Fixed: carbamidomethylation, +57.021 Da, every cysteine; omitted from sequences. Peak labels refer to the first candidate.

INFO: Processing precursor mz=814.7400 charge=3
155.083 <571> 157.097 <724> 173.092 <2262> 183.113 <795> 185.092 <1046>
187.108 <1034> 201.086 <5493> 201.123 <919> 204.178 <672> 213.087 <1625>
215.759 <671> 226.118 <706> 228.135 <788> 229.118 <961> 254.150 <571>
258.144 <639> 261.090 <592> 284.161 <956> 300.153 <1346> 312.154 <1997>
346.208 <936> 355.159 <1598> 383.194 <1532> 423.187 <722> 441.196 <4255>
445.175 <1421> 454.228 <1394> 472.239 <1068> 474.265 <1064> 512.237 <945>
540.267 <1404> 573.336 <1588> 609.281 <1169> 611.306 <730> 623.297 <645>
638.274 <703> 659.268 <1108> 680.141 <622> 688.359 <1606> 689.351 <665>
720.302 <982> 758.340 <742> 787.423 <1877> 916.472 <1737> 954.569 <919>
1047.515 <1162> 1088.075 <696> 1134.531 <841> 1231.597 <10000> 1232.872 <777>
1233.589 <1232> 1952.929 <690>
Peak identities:
1231.597 → y11
201.086 → b2
441.196 → internal PDVE
173.092 → a2
312.154 → internal PDV
787.423 → y7
916.472 → y8
213.087 → internal PD
688.359 → y6
573.336 → y5
383.194 → b4-H2O
445.175 → internal PSME
540.267 → internal PDVEV
454.228 → b5-H2O
300.153 → b3
1047.515 → y9
659.268 → internal PSMEVD
472.239 → b5
474.265 → y4
185.092 → internal PS
187.108 → internal VS
229.118 → internal EV
346.208 → y3
201.123 → internal VT
1134.531 → y10
183.113 → internal VT-H2O
228.135 → internal VQ
157.097 → internal PS-CO
258.144 → y2-NH3
261.090 → internal ME
Best candidate: AEVTAPDVEVSLPSMEVDVQAQK [99%]
Formula: C104H172N26O39S | Bond coverage: 12 of 22 | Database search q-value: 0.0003 | Stretches of unproven order: A1-E2, T4-A5, P6-L12, A21-K23

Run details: The analysed material came from Homo sapiens. Recorded for this sample: material: cells; extract: streptavidin pull-down of biotinylated proteins. The proteins had been digested by trypsin. Mass spectrometer used: Q Exactive HF. Peaks come from MaxQuant's processed lists, in which most multiply charged fragments are given as 1+.